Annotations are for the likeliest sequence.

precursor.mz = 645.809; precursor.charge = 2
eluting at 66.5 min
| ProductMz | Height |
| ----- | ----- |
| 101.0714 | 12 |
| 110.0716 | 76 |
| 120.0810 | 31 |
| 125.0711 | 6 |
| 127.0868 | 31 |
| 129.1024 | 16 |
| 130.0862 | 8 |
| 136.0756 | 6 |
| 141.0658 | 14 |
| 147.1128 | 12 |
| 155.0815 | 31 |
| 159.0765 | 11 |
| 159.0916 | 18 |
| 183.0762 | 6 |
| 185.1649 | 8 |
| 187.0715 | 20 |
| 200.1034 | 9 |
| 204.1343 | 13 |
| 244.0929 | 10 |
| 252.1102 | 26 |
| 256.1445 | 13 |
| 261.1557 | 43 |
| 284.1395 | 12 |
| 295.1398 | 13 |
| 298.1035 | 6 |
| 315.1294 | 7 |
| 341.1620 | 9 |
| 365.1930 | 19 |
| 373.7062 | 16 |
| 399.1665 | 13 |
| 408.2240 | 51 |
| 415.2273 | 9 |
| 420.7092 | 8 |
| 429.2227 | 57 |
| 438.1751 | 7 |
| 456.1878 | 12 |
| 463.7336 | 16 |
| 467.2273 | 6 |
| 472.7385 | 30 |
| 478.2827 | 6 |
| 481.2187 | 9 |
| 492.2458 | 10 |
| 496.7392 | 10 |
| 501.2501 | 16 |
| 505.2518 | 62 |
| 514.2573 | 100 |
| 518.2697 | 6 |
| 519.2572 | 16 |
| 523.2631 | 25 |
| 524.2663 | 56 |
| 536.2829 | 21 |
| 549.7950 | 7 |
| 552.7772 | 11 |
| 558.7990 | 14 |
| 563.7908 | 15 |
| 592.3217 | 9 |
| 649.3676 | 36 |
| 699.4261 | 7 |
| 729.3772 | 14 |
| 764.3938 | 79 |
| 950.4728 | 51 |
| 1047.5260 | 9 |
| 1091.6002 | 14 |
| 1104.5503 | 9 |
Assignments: y1 147.1128, y2 204.1343, y3 261.1557, y4 408.2240, y5 536.2829, y6 649.3676, y7 764.3938, y8 950.4728, y9 1047.5260, y9++ 524.2663, y10 1104.5503, y10++ 552.7772, b2 187.0715, b3 244.0929, y1-H2O 129.1024, y1-NH3 130.0862, y5-NH3 519.2572, y8-NH3++ 467.2273, a2 159.0765, internal GPW 341.1620, internal PWD 399.1665, internal DGPW 456.1878, imm. Q 101.0714, imm. F 120.0810, imm. W 159.0916
Hits:
  ADGPWDLQFGGK, 99%
PTMs: none; Elemental formula: C59H83N15O18; Theoretical neutral mass: 1289.6041 Da; Bond coverage: 10 of 11; Protein: Vitamin B12-dependent ribonucleotide reductase (Pden_0951, A1B0L8); Location: 207-218; Precursor neutral mass: 1289.603 Da; Residues whose order the peaks leave open: A1-D2

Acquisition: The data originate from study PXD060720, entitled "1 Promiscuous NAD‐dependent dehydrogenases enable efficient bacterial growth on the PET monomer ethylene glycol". organism=Paracoccus denitrificans SD1. Sample conditions: material: cells. Enzyme: trypsin. Precursors were fragmented using HCD; instrument: Orbitrap Exploris 480.